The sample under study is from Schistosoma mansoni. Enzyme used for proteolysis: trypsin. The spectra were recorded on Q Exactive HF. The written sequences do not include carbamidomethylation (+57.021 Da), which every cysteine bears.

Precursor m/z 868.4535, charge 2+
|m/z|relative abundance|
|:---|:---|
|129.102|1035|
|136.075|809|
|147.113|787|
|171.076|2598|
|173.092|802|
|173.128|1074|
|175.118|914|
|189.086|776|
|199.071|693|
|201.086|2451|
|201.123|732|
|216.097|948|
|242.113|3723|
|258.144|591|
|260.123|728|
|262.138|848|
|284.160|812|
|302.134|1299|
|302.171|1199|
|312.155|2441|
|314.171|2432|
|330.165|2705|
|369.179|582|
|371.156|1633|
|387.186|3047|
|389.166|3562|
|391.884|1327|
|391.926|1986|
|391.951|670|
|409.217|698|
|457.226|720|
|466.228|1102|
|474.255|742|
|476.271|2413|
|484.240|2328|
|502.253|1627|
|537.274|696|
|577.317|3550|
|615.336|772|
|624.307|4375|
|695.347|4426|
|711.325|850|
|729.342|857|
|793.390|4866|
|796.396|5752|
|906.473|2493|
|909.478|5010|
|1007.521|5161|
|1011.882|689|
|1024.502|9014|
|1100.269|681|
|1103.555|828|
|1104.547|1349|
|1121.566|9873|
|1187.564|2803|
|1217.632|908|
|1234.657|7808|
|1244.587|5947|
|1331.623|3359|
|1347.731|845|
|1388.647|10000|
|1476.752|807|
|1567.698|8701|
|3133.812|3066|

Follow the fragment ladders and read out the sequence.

The neutral mass is 1734.892 Da for the 2+ precursor at m/z 868.4535.

y ions, from the C-terminus, starting at water plus a proton (19.018):
y1 147.113: +128.095 = K
y2 262.138: +115.025 = D
y4 476.271: +214.133 = maybe L/I + T; order not shown
y5 577.317: +101.046 = T
y7 793.390: +216.073 = maybe D + T, or E + S; order not shown
y8 906.473: +113.083 = L/I
y9 1007.521: +101.048 = T
y10 1121.566: +114.045 = N
y11 1234.657: +113.091 = L/I
y12 1347.731: +113.074 = L/I
From the final y ion to the full peptide (MH+): 388.17 = a stretch that the mass alone does not identify

We read the b series from the N-terminus, starting from a proton (1.007):
b2 189.086: +188.079 = maybe G + M, or S + T; order not shown
b3 260.123: +71.037 = A
b4 389.166: +129.043 = E
b5 502.253: +113.087 = L/I
b6 615.336: +113.083 = L/I

These steps get as far as <188.079>AELLNTL<216.073>T<214.133>DK, leaving the gaps open. Each L may be isoleucine.

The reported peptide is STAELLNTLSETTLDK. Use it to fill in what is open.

The gap of 188.079 is ST, calculated 188.080.
The gap of 216.073 is SE, calculated 216.075.
The gap of 214.133 is TL, calculated 214.132.
Its calculated mass is 1734.889 Da, and the precursor gives 1734.892.

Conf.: 99%
Identified fragments: [(147.113, "y1"), (262.138, "y2"), (476.271, "y4"), (577.317, "y5"), (793.390, "y7"), (906.473, "y8"), (1007.521, "y9"), (1121.566, "y10"), (1234.657, "y11"), (1347.731, "y12"), (189.086, "b2"), (260.123, "b3"), (389.166, "b4"), (502.253, "b5"), (615.336, "b6"), (129.102, "y1-H2O"), (1103.555, "y10-H2O"), (1104.547, "y10-NH3"), (1217.632, "y11-NH3"), (171.076, "b2-H2O"), (242.113, "b3-H2O"), (371.156, "b4-H2O"), (484.240, "b5-H2O"), (474.255, "a5"), (284.160, "internal TLS-H2O"), (302.134, "internal TAE"), (302.171, "internal TLS"), (312.155, "internal LSE-H2O"), (314.171, "internal AEL"), (330.165, "internal LSE")]